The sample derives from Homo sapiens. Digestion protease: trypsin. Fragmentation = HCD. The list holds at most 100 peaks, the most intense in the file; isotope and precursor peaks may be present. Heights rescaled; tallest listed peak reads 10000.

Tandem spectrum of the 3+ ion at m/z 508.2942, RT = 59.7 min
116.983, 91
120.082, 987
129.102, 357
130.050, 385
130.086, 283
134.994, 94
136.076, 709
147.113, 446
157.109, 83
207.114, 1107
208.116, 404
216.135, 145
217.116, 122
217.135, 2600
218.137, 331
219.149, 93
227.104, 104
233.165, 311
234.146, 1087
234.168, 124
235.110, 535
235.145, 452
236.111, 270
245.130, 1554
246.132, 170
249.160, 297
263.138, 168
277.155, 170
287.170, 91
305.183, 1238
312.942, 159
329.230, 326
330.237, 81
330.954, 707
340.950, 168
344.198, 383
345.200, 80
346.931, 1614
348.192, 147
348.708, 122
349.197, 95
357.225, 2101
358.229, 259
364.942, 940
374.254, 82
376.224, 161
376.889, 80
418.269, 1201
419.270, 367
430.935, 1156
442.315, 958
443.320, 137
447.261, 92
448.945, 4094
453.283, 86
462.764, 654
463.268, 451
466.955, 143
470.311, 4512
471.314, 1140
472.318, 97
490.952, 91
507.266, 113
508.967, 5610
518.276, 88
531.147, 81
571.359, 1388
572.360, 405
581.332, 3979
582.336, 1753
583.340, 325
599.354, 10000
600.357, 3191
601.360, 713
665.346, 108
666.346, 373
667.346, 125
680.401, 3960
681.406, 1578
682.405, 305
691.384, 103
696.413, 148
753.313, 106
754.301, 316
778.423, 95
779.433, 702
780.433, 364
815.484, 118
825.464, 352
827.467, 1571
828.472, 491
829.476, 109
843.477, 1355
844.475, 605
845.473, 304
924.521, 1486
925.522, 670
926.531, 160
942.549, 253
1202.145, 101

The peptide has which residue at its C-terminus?
Lysine, symbol K.

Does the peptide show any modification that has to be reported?
Modifications to report: none.

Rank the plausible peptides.
1. RSLLEPFVYLASK - high, 99%

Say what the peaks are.
120.082 -> immonium F, 129.102 -> y1-H2O, 130.086 -> y1-NH3, 136.076 -> immonium Y, 147.113 -> y1, 216.135 -> y2-H2O, 217.116 -> y2-NH3, 217.135 -> internal PF-CO, 218.137 -> internal PF-CO isotope, 227.104 -> internal EP, 234.146 -> y2, 235.145 -> internal VY-CO, 245.130 -> internal PF, 246.132 -> internal PF isotope, 249.160 -> internal YL-CO, 263.138 -> internal VY, 277.155 -> internal YL, 287.170 -> y3-H2O, 305.183 -> y3, 329.230 -> a3, 344.198 -> internal PFV, 345.200 -> internal PFV isotope, 348.192 -> internal YLA, 348.708 -> b6^2, 357.225 -> b3, 358.229 -> b3 isotope, 376.224 -> internal VYL, 418.269 -> y4, 419.270 -> y4 isotope, 442.315 -> a4, 443.320 -> a4 isotope, 447.261 -> internal VYLA, 453.283 -> b4-NH3, 462.764 -> y8^2, 463.268 -> y8^2 isotope, 470.311 -> b4, 471.314 -> b4 isotope, 472.318 -> b4 2nd isotope, 507.266 -> internal PFVY, 518.276 -> y9-H2O^2, 571.359 -> a5, 572.360 -> a5 isotope, 581.332 -> y5, 582.336 -> y5 isotope, 583.340 -> y5 2nd isotope, 599.354 -> b5, 600.357 -> b5 isotope, 601.360 -> b5 2nd isotope, 680.401 -> y6, 681.406 -> y6 isotope, 682.405 -> y6 2nd isotope, 691.384 -> internal PFVYLA, 696.413 -> b6, 815.484 -> a7, 825.464 -> b7-H2O, 827.467 -> y7, 828.472 -> y7 isotope, 829.476 -> y7 2nd isotope, 843.477 -> b7, 844.475 -> b7 isotope, 845.473 -> b7 2nd isotope, 924.521 -> y8, 925.522 -> y8 isotope, 926.531 -> y8 2nd isotope, 942.549 -> b8